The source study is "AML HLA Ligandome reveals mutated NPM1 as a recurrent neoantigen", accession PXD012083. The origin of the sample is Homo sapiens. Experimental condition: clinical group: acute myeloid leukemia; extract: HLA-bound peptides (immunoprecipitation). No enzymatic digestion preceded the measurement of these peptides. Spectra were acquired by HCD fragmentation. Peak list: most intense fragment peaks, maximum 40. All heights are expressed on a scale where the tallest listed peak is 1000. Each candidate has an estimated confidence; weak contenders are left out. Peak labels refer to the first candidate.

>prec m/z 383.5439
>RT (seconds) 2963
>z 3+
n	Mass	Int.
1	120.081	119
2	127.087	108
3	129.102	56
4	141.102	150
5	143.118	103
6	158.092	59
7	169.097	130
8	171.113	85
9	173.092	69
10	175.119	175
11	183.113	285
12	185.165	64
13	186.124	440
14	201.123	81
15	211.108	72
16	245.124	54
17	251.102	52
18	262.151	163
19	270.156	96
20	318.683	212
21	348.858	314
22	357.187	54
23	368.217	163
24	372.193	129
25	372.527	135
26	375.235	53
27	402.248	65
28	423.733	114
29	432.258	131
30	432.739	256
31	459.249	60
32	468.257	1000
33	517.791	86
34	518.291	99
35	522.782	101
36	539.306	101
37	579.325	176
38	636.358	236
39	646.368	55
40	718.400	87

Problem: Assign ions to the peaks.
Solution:
* 175.119 = y1
* 262.151 = y2
* 375.235 = y3
* 432.258 = y4
* 579.325 = y5
* 368.217 = y6 2+
* 432.739 = y7 2+
* 468.257 = y8 2+
* 517.791 = y9 2+
* 158.092 = y1-NH3
* 245.124 = y2-NH3
* 718.400 = y6-NH3
* 423.733 = y7-H2O 2+
* 459.249 = y8-H2O 2+
* 186.124 = a2
* 143.118 = internal-VA-CO
* 171.113 = internal-VA
* 183.113 = internal-IS-H2O
* 201.123 = internal-IS
* 357.187 = internal-AER
* 120.081 = imm F
* 518.291 = y9 2+ M+1

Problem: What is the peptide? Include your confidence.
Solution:
1. NVAERFGISR (0.99)

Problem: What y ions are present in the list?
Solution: y1, y2, y3, y4, y5, y6, y7, y8 and y9.

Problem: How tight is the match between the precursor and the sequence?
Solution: Theory gives m/z 383.5439; the error is then +0.1 ppm.